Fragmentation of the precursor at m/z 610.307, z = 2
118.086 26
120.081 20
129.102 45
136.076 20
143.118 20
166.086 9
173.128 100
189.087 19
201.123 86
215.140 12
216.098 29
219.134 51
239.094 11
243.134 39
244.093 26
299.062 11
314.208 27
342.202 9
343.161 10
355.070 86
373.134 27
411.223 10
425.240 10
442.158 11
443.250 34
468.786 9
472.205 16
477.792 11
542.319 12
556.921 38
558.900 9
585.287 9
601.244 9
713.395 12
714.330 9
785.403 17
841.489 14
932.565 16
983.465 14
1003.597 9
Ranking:
  SLLEVNEESTV (near certain)
Mods: none; Protein: Gamma-interferon-inducible protein 16 (IFI16, Q16666); Position in protein: 269-279
Fragment assignments:
m/z 118.086: y1+
m/z 173.128: a2+
m/z 201.123: b2+
m/z 219.134: y2+
m/z 314.208: b3+
m/z 342.202: int. LEV
m/z 343.161: int. EVN
m/z 373.134: int. NEE
m/z 425.240: b4-H2O+
m/z 443.250: b4+
m/z 472.205: int. EVNE
m/z 542.319: b5+
m/z 785.403: b7+
m/z 983.465: b9-H2O+

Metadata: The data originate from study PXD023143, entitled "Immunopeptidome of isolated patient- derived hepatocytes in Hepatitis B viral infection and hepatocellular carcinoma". Species: Homo sapiens. Sample details: extract: HLA-I bound peptides (immunoprecipitation). Enzyme field: none; sample not digested. Data were collected with HCD fragmentation on Orbitrap Fusion Lumos.